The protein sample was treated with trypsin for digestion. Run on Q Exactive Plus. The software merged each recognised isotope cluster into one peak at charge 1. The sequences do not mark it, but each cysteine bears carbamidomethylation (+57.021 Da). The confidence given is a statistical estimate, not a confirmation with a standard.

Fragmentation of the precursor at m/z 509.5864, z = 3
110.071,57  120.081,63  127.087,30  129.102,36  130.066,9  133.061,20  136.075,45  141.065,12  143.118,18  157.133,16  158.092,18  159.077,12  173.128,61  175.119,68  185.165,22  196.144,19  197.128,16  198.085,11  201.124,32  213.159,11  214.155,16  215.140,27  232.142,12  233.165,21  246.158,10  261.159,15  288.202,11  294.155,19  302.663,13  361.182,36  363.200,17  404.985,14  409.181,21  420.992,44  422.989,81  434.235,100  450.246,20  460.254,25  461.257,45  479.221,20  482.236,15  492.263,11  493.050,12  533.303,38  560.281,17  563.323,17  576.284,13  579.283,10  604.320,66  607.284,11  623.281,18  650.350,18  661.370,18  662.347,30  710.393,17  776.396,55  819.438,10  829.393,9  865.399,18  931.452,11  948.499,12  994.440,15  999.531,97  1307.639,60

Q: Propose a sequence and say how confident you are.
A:
#1 LEQHDLEEVASTR (almost certain)

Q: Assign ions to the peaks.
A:
ion	m/z
y1	175.119
y3	363.200
y4	434.235
y5	533.303
y6	662.347
b5	623.281
b7	865.399
b8	994.440
y1-NH3	158.092
a2	215.140
Imm-H	110.071

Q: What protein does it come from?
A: Denitrification regulatory protein NirQ (nirQ, Q51481), residues 202 to 214.